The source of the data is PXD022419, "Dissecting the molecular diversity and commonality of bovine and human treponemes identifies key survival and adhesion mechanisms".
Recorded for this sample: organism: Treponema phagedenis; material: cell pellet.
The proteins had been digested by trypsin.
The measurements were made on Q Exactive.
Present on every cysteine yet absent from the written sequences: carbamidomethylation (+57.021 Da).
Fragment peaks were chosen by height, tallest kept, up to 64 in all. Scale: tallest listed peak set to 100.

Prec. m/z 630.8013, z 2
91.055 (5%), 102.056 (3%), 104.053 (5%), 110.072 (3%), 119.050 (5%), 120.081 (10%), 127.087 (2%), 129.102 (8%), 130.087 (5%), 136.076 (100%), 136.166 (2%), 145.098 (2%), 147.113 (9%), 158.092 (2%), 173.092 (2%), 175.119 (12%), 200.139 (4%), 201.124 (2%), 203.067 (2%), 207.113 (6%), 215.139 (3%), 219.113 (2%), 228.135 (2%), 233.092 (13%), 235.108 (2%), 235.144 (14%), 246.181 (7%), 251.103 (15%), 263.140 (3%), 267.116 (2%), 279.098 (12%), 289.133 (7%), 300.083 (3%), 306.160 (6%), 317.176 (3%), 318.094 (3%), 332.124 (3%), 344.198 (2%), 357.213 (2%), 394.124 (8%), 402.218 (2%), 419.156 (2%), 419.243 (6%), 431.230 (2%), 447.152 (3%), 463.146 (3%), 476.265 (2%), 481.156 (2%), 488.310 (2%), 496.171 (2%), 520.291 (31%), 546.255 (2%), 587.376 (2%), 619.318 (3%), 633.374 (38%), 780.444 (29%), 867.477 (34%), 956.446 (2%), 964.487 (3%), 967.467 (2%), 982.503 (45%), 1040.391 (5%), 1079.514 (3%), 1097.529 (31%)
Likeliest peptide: YDDSFITIMR, 99%
Monoisotopic mass: 1259.5856 Da | Precursor error: +1.9 ppm | Bond coverage: 9 of 9 | From protein: D-galactose/methyl-galactoside binding periplasmic protein MglB (mglB, A0A0B7GP39) | Order not fixed by the main ion series: none
Peak assignments:
- 104.053: M immonium
- 120.081: F immonium
- 136.076: Y immonium
- 158.092: y1-NH3+
- 175.119: y1+
- 203.067: int. DS
- 207.113: int. SF-CO
- 215.139: int. IT
- 235.108: int. SF
- 251.103: a2+
- 279.098: b2+
- 289.133: y2-NH3+
- 300.083: int. DDS-H2O
- 306.160: y2+
- 318.094: int. DDS
- 394.124: b3+
- 402.218: y3-NH3+
- 419.243: y3+
- 463.146: b4-H2O+
- 481.156: b4+
- 520.291: y4+
- 633.374: y5+
- 780.444: y6+
- 867.477: y7+
- 964.487: y8-H2O+
- 982.503: y8+
- 1079.514: y9-H2O+
- 1097.529: y9+